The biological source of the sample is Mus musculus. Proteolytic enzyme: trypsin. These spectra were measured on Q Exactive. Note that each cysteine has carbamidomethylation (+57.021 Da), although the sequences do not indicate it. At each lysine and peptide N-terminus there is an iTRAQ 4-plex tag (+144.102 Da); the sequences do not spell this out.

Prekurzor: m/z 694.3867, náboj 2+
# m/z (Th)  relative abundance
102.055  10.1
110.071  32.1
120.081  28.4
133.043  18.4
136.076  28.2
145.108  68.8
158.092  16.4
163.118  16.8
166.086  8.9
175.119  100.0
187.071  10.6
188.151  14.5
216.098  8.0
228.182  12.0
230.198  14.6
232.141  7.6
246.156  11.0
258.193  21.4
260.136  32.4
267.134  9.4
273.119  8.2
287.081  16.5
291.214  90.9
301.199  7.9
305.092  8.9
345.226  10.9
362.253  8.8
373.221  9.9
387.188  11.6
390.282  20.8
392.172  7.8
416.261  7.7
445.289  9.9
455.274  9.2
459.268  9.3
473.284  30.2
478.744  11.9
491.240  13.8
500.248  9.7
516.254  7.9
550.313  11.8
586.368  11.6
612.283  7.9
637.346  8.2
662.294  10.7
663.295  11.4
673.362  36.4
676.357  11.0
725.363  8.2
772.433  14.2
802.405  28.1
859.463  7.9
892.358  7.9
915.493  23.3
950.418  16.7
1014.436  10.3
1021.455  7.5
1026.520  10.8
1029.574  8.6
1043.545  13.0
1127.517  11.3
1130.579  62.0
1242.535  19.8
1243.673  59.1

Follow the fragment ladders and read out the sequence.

Converting the precursor at m/z 694.3867 (2+) to neutral mass gives 1386.759 Da.

y ions read from the C-terminal end; the starting point is water plus a proton (19.018):
y1 175.119: +156.101 = R
y(n) 673.362: +498.243 = residues not identified by this step
y(n) 802.405: +129.043 = E
y(n) 915.493: +113.088 = L/I
y(n) 1043.545: +128.052 = Q
y(n) 1130.579: +87.034 = S
Last y ion to MH+: 257.19 = L/I with the terminal +144.10

b series, reading in from the N-terminus, initial value a proton (1.007):
b1 258.193: +257.186 = L/I with the terminal +144.10
b2 345.226: +87.033 = S
b3 473.284: +128.058 = Q
b4 586.368: +113.084 = L/I
b(n) 772.433: +186.065 = a gap consistent with W, or A + D, or E + G

From b 772.433, y 673.362 and the neutral mass: 57.02 = G
From b 772.433, y 175.119 and the neutral mass: 441.22 = residues not identified by this step

From these steps alone: LSQLEG[441.22]R. Each L may be isoleucine.

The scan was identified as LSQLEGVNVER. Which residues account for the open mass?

441.22 = VNVE (calculated 441.222)
The peptide's calculated mass is 1386.759 Da.

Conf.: 99%
Fragment matches:
175.119  y1
673.362  y6
802.405  y7
915.493  y8
1043.545  y9
1130.579  y10
258.193  b1
345.226  b2
473.284  b3
586.368  b4
772.433  b6
158.092  y1-NH3
500.248  y4-NH3
1026.520  y9-NH3
455.274  b3-H2O
230.198  a1
445.289  a3
102.055  imm E
145.108  tag ion